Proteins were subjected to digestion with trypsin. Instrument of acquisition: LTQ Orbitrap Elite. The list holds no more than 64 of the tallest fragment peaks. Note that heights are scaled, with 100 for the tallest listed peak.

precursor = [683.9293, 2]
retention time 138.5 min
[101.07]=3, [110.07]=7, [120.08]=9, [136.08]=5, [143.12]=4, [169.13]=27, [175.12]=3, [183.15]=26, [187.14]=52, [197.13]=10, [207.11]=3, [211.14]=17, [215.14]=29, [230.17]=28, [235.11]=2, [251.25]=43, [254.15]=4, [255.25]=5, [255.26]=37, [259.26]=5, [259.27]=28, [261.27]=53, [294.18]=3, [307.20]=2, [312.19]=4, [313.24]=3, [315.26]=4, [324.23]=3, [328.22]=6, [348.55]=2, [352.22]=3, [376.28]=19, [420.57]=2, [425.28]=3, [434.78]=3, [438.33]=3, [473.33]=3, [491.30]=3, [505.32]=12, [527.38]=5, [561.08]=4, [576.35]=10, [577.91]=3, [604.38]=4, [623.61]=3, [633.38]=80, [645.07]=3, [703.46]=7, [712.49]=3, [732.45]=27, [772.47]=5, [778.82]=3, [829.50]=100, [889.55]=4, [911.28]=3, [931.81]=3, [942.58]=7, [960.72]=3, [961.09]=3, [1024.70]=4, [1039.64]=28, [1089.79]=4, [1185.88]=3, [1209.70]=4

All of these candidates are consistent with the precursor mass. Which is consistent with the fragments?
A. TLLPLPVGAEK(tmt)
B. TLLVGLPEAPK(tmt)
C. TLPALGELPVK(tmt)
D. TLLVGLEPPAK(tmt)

Choice A (TLLPLPVGAEK(tmt)). The number of matched b and y ions is 11 for A, 5 for B, 3 for C and 4 for D.

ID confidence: secure, 99%
Matched peaks: 829.50: y6 | 633.38: y4 | 187.14: a2 | 215.14: b2 | 1039.64: y8 | 230.17: tag ion | 732.45: y5 | 183.15: LP-CO internal | 376.28: y1 | 211.14: LP internal | 505.32: y2 | 197.13: b2-H2O | 576.35: y3 | 942.58: y7 | 328.22: b3 | 254.15: PVG internal | 324.23: LLP internal | 425.28: b4